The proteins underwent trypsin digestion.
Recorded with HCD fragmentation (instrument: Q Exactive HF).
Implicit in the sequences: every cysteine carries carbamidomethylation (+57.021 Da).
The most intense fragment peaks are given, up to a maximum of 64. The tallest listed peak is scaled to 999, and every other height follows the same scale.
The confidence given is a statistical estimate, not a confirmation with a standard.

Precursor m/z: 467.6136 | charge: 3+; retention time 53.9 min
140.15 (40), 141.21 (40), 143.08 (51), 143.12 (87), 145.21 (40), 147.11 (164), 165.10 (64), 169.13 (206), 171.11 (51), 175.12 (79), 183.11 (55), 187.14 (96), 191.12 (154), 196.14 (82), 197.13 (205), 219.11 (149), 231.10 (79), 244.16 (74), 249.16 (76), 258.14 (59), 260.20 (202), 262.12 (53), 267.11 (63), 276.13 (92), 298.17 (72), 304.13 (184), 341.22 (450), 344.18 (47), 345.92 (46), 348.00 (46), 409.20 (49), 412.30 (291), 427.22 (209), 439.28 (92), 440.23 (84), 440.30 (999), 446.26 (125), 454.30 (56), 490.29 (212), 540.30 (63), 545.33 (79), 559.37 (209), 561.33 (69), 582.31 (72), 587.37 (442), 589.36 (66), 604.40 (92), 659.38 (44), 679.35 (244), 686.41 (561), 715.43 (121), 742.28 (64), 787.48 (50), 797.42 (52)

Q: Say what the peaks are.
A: y1 +K 147.11 | y2 +L 260.20 | y4 +TE 490.29 | y6 +PV 686.41 | b4 440.30 | b5 +F 587.37 | b6 +Q 715.43 | a4 412.30 | a5 559.37 | int PVT 298.17 | int TEL 344.18 | int PVTE 427.22 | int PVTEL 540.30

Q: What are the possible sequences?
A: RALVFQPVTELK, 0.99

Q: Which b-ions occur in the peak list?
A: b4, b5 and b6.

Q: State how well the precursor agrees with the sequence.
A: Calculated m/z 467.6135 implies an error of +0.2 ppm.

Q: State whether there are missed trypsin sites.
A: Missed after R1; count 1.

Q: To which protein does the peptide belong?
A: ATP-dependent 6-phosphofructokinase, muscle type (PFKM, Q0IIG5), residues 715 to 726.